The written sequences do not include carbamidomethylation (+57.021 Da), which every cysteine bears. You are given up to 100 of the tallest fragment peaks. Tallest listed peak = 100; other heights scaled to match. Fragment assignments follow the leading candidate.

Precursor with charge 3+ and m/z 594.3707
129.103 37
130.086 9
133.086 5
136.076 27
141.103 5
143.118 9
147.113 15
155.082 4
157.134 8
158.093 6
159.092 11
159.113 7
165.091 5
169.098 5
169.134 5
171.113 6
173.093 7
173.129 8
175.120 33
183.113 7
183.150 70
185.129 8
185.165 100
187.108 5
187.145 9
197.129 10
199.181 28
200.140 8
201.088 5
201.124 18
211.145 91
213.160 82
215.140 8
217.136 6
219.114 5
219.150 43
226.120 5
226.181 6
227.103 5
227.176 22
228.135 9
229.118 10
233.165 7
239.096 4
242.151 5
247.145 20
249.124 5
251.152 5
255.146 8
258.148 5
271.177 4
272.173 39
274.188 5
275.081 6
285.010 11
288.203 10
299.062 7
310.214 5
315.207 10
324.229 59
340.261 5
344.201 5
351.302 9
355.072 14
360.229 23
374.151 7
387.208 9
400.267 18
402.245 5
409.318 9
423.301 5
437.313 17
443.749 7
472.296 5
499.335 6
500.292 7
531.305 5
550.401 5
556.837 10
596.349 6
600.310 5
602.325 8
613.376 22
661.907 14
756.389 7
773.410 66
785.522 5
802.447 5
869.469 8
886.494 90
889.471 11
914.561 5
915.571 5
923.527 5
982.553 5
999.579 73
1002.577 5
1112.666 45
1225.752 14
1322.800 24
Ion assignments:
m/z 185.165: a2
m/z 211.145: int. PL
m/z 886.494: y7
m/z 213.160: b2
m/z 999.579: y8
m/z 183.150: int. PL-CO
m/z 773.410: y6
m/z 324.229: int. PLL
m/z 1112.666: y9
m/z 219.150: int. VF-CO
m/z 272.173: y2
m/z 175.120: y1
m/z 199.181: int. LL-CO
m/z 1322.800: y11
m/z 360.229: b3
m/z 227.176: int. LL
m/z 613.376: y5
m/z 247.145: int. VF
m/z 400.267: y3
m/z 437.313: int. PLLL
m/z 661.907: y11++
m/z 1225.752: y10
m/z 556.837: y9++
m/z 197.129: int. VP
m/z 387.208: y6++
m/z 255.146: y2-NH3
m/z 869.469: y7-NH3
m/z 756.389: y6-NH3
m/z 500.292: y8++
m/z 443.749: y7++
m/z 374.151: int. CNV
m/z 275.081: int. CN
m/z 158.093: y1-NH3
m/z 499.335: y4
m/z 596.349: y5-NH3
m/z 169.134: int. VP-CO
m/z 982.553: y8-NH3
m/z 550.401: int. PLLLL
m/z 344.201: int. FVP
m/z 340.261: int. LLL
m/z 310.214: int. VPL
Putative IDs:
1) LVFVPLLLLCNVKPR (99%)
Monoisotopic mass: 1780.0797 Da
Intensity explained: 70%
From protein: Solute carrier family 29 member 1 (Augustine blood group) (SLC29A1, H0V4R7)
Position in protein: 374-388
Order not fixed by the main ion series: L1-V2

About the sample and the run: Species in the dataset: Rattus norvegicus and Cavia porcellus. Experimental condition: run type: fraction series; material: cochlea (whole tissue); health: healthy; extract: SDS-PAGE in-gel trypsin digest; fraction: gel slice 4. Enzyme: trypsin. Note that the data were acquired on Q Exactive with HCD fragmentation.